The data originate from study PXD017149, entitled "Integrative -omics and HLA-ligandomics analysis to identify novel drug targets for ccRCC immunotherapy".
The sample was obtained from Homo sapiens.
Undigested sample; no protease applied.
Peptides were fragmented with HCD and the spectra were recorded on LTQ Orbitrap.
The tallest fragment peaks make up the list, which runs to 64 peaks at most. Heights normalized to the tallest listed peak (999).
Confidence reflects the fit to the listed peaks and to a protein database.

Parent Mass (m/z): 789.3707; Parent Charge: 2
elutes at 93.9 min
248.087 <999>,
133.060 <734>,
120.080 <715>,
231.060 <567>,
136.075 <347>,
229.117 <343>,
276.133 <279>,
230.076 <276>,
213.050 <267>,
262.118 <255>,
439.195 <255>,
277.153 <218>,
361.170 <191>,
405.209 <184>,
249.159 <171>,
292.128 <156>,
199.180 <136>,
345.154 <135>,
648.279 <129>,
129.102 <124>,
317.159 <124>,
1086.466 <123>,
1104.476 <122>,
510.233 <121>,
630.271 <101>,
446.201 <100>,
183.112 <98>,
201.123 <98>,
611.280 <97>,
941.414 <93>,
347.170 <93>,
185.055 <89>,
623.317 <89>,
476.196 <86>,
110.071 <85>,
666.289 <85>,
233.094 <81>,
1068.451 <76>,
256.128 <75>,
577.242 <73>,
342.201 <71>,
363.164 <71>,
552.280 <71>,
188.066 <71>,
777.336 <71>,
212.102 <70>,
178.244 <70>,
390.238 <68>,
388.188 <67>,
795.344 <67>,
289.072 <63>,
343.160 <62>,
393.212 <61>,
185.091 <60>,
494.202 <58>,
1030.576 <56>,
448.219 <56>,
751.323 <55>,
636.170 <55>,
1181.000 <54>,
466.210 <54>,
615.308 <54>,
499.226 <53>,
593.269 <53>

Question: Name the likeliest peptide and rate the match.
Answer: GGFMTTAFQYIIDN 95%

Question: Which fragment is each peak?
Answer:
y1+	133.060
y2+	248.087
y3+	361.170
b3+	262.118
b5+	494.202
b7+	666.289
b9+	941.414
b10+	1104.476
y2-H2O+	230.076
y2-NH3+	231.060
y3-H2O+	343.160
b5-H2O+	476.196
b6-H2O+	577.242
b7-H2O+	648.279
b8-H2O+	795.344
b10-H2O+	1086.466
a5+	466.210
ID-CO internal	201.123
ID internal	229.117
MT internal	233.094
YI-CO internal	249.159
FQ internal	276.133
YI internal	277.153
QY internal	292.128
IID internal	342.201
AFQ internal	347.170
YII internal	390.238
QYI internal	405.209
FQY internal	439.195
TAFQ internal	448.219
AFQY internal	510.233
FQYI internal	552.280
Imm-F	120.080
Imm-Y	136.075

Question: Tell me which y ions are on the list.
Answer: y1, y2 and y3.

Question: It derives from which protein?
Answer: Cathepsin S (CTSS, P25774), residues 182 to 195.

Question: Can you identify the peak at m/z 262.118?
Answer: The ion at m/z 262.118 is b3+, corresponding to the first 3 residues (GGF), charge 1+.